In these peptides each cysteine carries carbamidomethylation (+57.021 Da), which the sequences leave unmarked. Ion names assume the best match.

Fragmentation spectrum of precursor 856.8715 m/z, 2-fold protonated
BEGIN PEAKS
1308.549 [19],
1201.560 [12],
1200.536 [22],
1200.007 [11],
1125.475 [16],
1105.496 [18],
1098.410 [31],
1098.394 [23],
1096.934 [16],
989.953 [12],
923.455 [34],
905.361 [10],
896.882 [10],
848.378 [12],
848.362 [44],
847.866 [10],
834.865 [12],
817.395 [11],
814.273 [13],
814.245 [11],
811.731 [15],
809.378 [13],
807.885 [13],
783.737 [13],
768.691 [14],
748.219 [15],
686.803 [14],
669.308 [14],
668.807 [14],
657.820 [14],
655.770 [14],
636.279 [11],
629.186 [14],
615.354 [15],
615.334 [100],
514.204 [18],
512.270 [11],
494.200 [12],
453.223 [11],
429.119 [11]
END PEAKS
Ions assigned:
mz,ion
615.334,y5
668.807,y11(2+)
514.204,b4
814.245,b6
1098.410,b9
1308.549,b11
1125.475,y9-NH3
807.885,p-H3PO4(2+)
847.866,p-H2O(2+)
848.362,p-NH3(2+)
669.308,y11(2+) M+1
Putative peptide: DNFHGY(+79.97)NGIPIEEK
Confidence: good
Monoisotopic mass: 1711.7243 Da
Precursor mass error: +2.4 ppm
Bond coverage: 5 of 13
Taxon: Homo sapiens
Order not shown by the fragments: D1-F3, G5-Y6, N7-I9, P10-I11, E12-K14

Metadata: The biological source of the sample is Homo sapiens. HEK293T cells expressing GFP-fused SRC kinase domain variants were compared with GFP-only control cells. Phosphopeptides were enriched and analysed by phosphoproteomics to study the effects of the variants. The protease used was trypsin.